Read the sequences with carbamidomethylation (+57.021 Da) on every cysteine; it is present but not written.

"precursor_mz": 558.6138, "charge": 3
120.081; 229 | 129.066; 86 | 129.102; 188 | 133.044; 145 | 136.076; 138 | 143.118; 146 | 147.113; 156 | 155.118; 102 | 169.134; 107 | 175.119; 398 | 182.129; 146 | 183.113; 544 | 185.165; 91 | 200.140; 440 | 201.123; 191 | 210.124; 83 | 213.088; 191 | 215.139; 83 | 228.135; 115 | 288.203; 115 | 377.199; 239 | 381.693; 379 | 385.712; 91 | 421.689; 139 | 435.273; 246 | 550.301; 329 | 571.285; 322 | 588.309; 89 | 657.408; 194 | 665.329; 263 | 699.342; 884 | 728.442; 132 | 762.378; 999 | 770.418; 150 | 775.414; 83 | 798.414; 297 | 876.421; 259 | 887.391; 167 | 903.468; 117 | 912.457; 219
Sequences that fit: {"GLREDQVNPDDFIR": 0.99}
Modifications: none | Elemental formula: C71H112N22O25 | Precursor mass error: +1.6 ppm | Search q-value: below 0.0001 | Protein: ATPase (Pden_4498, A1BAL8) | Location: 223-236 | Protein's organism: Paracoccus denitrificans
Fragment annotation:
  120.081 F immonium
  143.118 a2
  175.119 y1
  200.140 internal QV-CO
  213.088 internal PD
  228.135 internal QV
  288.203 y2
  381.693 y6^2
  435.273 y3
  550.301 y4
  571.285 b5
  665.329 y5
  699.342 b6
  762.378 y6
  770.418 a7
  798.414 b7
  876.421 y7
  912.457 b8

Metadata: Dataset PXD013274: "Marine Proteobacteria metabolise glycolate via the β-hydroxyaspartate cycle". Sample source (organism): Paracoccus denitrificans PD1222. The study asks how marine Proteobacteria assimilate glyoxylate derived from glycolate, and proposes the β-hydroxyaspartate cycle. The proteome of Paracoccus denitrificans grown on glycolate was compared with growth on succinate, with four replicate cultures per carbon source. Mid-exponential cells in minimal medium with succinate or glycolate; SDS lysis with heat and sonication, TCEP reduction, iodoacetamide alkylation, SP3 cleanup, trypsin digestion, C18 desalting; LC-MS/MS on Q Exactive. Sample details: strain: PD1222; material: cells; time: mid-exponential phase; extract: SDS lysate, tryptic peptides (SP3). Digest: trypsin. Which instrument? Q Exactive.